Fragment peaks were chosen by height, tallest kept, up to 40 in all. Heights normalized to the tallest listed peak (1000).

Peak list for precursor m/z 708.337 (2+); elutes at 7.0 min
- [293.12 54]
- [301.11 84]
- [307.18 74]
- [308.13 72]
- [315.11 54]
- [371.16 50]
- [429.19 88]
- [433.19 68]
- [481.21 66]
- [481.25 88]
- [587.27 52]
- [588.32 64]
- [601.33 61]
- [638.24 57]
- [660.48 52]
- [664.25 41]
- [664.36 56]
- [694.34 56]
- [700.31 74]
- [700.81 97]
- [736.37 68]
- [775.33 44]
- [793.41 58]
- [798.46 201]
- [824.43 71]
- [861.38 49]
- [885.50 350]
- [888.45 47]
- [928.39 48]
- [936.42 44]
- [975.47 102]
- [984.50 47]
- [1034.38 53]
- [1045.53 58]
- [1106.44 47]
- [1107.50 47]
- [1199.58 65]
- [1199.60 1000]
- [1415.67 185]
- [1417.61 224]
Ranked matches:
- TDPGC(cam)SPIYIHR	0.90
Modifications: carbamidomethylation on C5; Formula: C61H94N18O19S; Calculated mass: 1414.6663 Da; Intensity explained: 48%; Backbone bonds with an ion: 5 of 11; Protein: Beta/gamma crystallin domain-containing protein 3 (Crybg3, Q80W49); Protein positions: 430-441; Stretches of unproven order: T1-D2, P3-G4, P7-I8, Y9-R12
Ions assigned: 315.11 int(PGC(cam)) | 371.16 b4+ | 588.32 y4+ | 798.46 y6+ | 885.50 y7+ | 1045.53 y8+ | 1199.60 y10+ | 1415.67 prec+

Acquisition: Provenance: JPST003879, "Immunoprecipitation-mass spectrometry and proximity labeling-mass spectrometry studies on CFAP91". Organism of origin: Mus musculus. The study asks which proteins interact with or lie close to the radial spoke 3 protein CFAP91 in mouse testis and sperm. Testis lysates from wild-type mice and from Cfap91 knockout mice rescued with a CFAP91-BioID2-3xFLAG transgene were immunoprecipitated with anti-FLAG. Sperm from the same genotypes were biotin-labelled and streptavidin pull-downs were analysed by LC-MS/MS. The sample: method: nanoLC-MS/MS, timsTOF Pro. Digestion protease: trypsin.